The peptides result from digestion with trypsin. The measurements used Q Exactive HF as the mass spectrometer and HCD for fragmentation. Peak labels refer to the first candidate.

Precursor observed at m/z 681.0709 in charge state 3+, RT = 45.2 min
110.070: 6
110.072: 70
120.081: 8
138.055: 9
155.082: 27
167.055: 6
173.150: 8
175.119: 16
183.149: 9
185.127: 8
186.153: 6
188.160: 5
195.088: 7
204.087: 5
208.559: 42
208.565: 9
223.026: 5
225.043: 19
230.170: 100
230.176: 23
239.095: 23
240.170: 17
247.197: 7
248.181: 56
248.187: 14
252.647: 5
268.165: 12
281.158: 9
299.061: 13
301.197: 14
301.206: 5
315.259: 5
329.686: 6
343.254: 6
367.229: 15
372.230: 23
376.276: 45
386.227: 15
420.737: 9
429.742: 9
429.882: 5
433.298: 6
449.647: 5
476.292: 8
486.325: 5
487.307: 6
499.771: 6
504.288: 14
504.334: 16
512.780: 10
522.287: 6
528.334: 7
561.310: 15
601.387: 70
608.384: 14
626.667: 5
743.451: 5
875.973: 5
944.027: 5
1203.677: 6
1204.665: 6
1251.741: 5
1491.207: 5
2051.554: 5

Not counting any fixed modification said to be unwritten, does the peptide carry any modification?
Yes. Mods: a TMT 6/10/11-plex tag on the N-terminus and a TMT 6/10/11-plex tag on K15.

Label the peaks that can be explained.
376.28 y1, 504.33 y2, 601.39 y3, 301.20 y3++, 367.23 b1, 504.29 b2, 252.65 b2++, 561.31 b3, 281.16 b3++, 329.69 b4++, 386.23 b5++, 429.74 b6++, 486.33 y2-H2O, 487.31 y2-NH3, 420.74 b6-H2O++, 476.29 a2, 268.17 int. GPI, 110.07 immonium H, 230.17 whole tag

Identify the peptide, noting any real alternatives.
  [TMT6plex]-HHGPISTTPGIIPQK[TMT6plex] 99%